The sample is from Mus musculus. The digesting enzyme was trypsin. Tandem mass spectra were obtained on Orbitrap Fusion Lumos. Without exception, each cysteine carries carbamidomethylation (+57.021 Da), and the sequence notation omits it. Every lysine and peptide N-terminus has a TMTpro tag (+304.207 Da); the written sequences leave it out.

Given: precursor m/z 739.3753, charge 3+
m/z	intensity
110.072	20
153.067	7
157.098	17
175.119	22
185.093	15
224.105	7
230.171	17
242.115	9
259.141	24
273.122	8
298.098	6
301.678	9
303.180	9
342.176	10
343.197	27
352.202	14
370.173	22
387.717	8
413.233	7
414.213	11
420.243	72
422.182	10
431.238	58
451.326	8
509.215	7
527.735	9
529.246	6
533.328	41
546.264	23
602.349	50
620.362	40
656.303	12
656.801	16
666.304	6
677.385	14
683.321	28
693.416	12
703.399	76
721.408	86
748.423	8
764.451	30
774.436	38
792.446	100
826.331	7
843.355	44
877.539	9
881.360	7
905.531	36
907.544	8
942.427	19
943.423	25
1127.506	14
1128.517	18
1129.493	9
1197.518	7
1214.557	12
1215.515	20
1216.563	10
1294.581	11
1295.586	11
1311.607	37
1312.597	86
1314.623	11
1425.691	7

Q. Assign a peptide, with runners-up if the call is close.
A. DLSTALPSGQVCHDQQR
ID confidence: near certain

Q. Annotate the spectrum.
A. 110.072 (imm H) | 157.098 (int PS-CO) | 175.119 (y1) | 185.093 (int PS) | 224.105 (int PSG-H2O) | 242.115 (int PSG) | 273.122 (int SGQ) | 298.098 (int CH) | 303.180 (y2) | 370.173 (int PSGQ) | 414.213 (y3-NH3) | 420.243 (b1) | 422.182 (y6++) | 431.238 (y3) | 509.215 (int HDQQ) | 529.246 (y4-NH3) | 533.328 (b2) | 546.264 (y4) | 602.349 (b3-H2O) | 620.362 (b3) | 656.303 (y11++) | 656.801 (y11++ isotope) | 666.304 (y5-NH3) | 683.321 (y5) | 693.416 (a4) | 703.399 (b4-H2O) | 721.408 (b4) | 764.451 (a5) | 774.436 (b5-H2O) | 792.446 (b5) | 826.331 (y6-NH3) | 843.355 (y6) | 877.539 (a6) | 905.531 (b6) | 942.427 (y7) | 1127.506 (y9) | 1128.517 (y9 isotope) | 1197.518 (y10-NH3) | 1294.581 (y11-NH3) | 1295.586 (y11-NH3 isotope) | 1311.607 (y11)